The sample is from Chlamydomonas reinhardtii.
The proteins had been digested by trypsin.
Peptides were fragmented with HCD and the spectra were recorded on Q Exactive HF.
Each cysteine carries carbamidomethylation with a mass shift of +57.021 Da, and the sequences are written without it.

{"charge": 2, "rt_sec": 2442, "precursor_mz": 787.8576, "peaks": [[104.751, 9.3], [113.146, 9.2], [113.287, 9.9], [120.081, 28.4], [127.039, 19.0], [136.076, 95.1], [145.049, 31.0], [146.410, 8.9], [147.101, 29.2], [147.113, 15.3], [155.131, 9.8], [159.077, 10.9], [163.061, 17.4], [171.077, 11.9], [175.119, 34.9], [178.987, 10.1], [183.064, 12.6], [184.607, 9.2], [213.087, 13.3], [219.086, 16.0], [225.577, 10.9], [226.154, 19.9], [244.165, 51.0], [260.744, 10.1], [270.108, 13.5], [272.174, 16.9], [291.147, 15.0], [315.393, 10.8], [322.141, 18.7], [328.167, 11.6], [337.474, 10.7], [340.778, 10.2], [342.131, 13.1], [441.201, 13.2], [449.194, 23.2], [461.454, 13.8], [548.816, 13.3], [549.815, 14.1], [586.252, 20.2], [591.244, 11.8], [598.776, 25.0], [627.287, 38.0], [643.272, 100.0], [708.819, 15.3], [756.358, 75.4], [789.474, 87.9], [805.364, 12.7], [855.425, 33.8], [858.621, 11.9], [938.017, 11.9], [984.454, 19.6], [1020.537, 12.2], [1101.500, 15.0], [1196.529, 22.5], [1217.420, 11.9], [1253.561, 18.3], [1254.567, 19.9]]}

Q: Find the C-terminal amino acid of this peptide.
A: Arginine, R.

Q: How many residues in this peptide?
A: The peptide has 14 residues.

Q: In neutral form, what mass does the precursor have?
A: A neutral mass of 1573.701 Da follows from (m/z − 1.00728) × 2.

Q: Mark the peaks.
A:
175.12,y1
449.19,y3
586.25,y4
643.27,y5
756.36,y6
855.43,y7
984.45,y8
1196.53,y10
598.78,y10++
1253.56,y11
627.29,y11++
708.82,y12++
159.08,b2
322.14,b3
591.24,b6
213.09,int. PD
270.11,int. GPD
342.13,int. PDE
441.20,int. PDEV
136.08,immonium Y
1254.57,y11 M+1

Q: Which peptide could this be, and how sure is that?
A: TGYGPDEVLGHNCR
How sure: confident, 99%
Other possibilities: none found

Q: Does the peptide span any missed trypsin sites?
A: There are none.

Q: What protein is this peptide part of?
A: Phototropin (PHOT, Q8LPD9), residues 45 to 58.

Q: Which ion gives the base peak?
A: m/z 643.272 is due to y5, that is, the last 5 residues (GHNCR), charge 1+.